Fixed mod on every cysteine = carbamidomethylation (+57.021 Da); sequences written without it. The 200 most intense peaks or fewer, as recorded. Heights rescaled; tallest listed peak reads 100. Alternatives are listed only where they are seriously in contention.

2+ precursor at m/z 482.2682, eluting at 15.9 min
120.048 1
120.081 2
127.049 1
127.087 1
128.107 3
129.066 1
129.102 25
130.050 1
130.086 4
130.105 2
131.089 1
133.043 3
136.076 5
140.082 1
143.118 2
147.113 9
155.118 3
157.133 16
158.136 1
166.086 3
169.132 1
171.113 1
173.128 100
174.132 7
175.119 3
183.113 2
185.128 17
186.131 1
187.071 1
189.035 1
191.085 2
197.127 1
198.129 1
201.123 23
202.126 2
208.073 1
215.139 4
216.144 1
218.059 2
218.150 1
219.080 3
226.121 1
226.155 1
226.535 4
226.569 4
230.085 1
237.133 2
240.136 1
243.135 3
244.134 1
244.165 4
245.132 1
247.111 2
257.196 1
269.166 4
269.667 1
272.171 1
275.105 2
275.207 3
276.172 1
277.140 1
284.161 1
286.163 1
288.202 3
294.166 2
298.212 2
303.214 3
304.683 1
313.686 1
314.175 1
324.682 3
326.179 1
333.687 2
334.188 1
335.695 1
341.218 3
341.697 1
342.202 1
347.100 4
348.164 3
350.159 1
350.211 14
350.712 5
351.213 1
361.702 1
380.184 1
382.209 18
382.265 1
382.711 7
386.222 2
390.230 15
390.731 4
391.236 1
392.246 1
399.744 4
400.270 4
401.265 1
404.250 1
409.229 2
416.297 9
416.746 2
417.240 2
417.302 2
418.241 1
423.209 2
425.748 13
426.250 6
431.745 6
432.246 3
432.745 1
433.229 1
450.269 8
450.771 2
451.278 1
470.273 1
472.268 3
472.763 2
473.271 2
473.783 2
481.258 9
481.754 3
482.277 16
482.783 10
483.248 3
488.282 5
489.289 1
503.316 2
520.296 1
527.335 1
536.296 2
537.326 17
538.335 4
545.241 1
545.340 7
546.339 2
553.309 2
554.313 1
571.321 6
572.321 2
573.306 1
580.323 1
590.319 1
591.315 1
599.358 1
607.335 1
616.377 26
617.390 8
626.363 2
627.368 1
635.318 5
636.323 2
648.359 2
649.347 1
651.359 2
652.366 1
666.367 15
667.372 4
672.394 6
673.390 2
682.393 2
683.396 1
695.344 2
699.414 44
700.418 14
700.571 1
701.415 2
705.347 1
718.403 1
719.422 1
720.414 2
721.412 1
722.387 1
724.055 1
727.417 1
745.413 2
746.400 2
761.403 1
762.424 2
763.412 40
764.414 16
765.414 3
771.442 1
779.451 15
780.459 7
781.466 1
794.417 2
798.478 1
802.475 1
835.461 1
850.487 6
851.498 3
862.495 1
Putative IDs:
1. TVM[Oxidation]AEIRK [confident, 99%]
Mods: oxidation on M3
Elemental formula: C40H74N12O13S
Precursor mass error: -0.1 ppm
Explained intensity: 51%
Cleavages seen: 7 of 7
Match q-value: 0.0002
Protein match: Pyridoxal 5'-phosphate synthase subunit PdxS (pdxS, H9UEX8)
Position in protein: 165-172
Organism: Fervidobacterium pennivorans
Measured neutral mass: 962.522 Da
Annotated peaks: 129.102 (y1-H2O), 130.086 (y1-NH3), 130.105 (y1-H2O iso1), 131.089 (y1-NH3 iso1), 147.113 (y1), 173.128 (a2), 174.132 (a2 iso1), 183.113 (b2-H2O), 191.085 (int(M[Oxidation]A-CO)), 201.123 (b2), 202.126 (b2 iso1), 215.139 (int(EI-CO)), 216.144 (int(EI-CO) iso1), 219.080 (int(M[Oxidation]A)), 243.135 (int(EI)), 247.111 (int(VM[Oxidation])), 284.161 (b3-CH4SO), 303.214 (y2), 350.211 (y6-CH4SO++), 350.712 (y6-CH4SO++ iso1), 351.213 (y6-CH4SO++ iso2), 382.209 (y6++), 382.711 (y6++ iso1), 399.744 (y7-CH4SO++), 416.297 (y3), 417.302 (y3 iso1), 431.745 (y7++), 432.246 (y7++ iso1), 432.745 (y7++ iso2), 450.269 (precursor-CH4SO++), 450.771 (precursor-CH4SO++ iso1), 470.273 (int(AEIR)), 527.335 (y4-H2O), 545.340 (y4), 546.339 (y4 iso1), 616.377 (y5), 699.414 (y6-CH4SO), 700.418 (y6-CH4SO iso1), 701.415 (y6-CH4SO iso2), 763.412 (y6), 764.414 (y6 iso1), 765.414 (y6 iso2), 798.478 (y7-CH4SO)
Likely also present: LALEHRPK (2+, m/z 482.29): 185.128 (b2), 244.165 (y2), 298.212 (b3), 400.270 (y3), 537.326 (y4), 666.367 (y5), 720.414 (b6), 779.451 (y6), 850.487 (y7)

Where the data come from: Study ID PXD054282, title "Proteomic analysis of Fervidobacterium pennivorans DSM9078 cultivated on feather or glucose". The biological material was derived from Fervidobacterium pennivorans DSM 9078. Recorded for this sample: strain: DSM 9078; genome: CP003260. Peptides were produced with trypsin as the protease. The experiment used Orbitrap Exploris 480 as its mass spectrometer.